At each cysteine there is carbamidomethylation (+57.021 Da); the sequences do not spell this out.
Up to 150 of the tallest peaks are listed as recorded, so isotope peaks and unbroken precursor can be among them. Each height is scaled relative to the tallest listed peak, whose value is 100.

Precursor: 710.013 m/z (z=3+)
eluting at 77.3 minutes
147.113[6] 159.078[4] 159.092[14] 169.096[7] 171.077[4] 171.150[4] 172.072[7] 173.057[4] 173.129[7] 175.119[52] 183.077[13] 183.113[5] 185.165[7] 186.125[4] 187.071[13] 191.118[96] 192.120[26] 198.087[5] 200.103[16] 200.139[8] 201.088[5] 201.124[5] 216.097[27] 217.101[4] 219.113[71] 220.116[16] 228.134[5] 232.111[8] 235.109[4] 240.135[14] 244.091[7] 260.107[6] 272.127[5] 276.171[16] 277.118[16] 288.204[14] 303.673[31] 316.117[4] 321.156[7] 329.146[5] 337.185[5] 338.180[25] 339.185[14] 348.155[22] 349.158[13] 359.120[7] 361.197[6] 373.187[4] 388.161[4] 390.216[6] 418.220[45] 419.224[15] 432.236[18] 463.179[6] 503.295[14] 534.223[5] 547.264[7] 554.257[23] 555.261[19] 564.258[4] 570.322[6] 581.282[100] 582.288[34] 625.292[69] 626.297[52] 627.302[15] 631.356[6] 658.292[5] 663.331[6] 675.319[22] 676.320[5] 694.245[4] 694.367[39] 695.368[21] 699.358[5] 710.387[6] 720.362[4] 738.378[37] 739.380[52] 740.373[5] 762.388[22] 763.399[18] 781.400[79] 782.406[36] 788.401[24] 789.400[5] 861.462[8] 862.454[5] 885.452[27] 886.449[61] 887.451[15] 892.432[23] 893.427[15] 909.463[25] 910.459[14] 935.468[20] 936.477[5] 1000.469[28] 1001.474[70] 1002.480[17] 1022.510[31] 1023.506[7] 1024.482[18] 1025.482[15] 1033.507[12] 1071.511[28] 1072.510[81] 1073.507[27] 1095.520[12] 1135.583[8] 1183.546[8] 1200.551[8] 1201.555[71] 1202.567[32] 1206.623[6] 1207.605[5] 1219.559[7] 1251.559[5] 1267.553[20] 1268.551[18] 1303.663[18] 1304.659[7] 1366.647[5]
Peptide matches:
- FKNICVVGDADQSIYGWR (confident)
Mods: only the fixed ones | Formula: C95H142N26O28S | Calculated mass: 2127.0208 Da | Share of listed intensity explained: 40% | Cleavages seen: 15 of 17 | Organism: Streptococcus mutans | Neutral mass: 2127.017 Da | Order taken from the database: F1-K2, G8-D9
Explained peaks:
* 159.092 = imm(W)
* 175.119 = y_1
* 244.091 = int GDA
* 276.171 = b_2
* 359.120 = int GDAD
* 361.197 = y_2
* 373.187 = b_3-NH3
* 388.161 = int NIC
* 390.216 = b_3
* 418.220 = y_3
* 419.224 = y_3 M+1
* 503.295 = b_4
* 564.258 = y_4-NH3
* 581.282 = y_4
* 582.288 = y_4 M+1
* 625.292 = y_11-H2O^2
* 663.331 = b_5
* 675.319 = y_12-NH3^2
* 694.367 = y_5
* 695.368 = y_5 M+1
* 762.388 = b_6
* 781.400 = y_6
* 782.406 = y_6 M+1
* 861.462 = b_7
* 892.432 = y_7-NH3
* 893.427 = y_7-NH3 M+1
* 909.463 = y_7
* 910.459 = y_7 M+1
* 1024.482 = y_8
* 1025.482 = y_8 M+1
* 1033.507 = b_9
* 1095.520 = y_9
* 1201.555 = b_11-H2O
* 1202.567 = b_11-H2O M+1
* 1219.559 = b_11
* 1267.553 = y_11
* 1268.551 = y_11 M+1
* 1366.647 = y_12
Looks chimeric with: AQEKIEKPALSFLQDAWR (3+, m/z 710.72): b_2 200.103, b_3 329.146, y_3 432.236, y_4 547.264, b_5 570.322, y_6 788.401, y_7 935.468, y_8 1022.510, y_9 1135.583, y_10 1206.623

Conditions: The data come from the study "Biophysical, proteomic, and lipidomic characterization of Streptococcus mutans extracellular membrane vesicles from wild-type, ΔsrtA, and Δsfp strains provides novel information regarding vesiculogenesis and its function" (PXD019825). The sample derives from Streptococcus mutans serotype C. Digestion enzyme: trypsin. Note that the instrument was Q Exactive HF.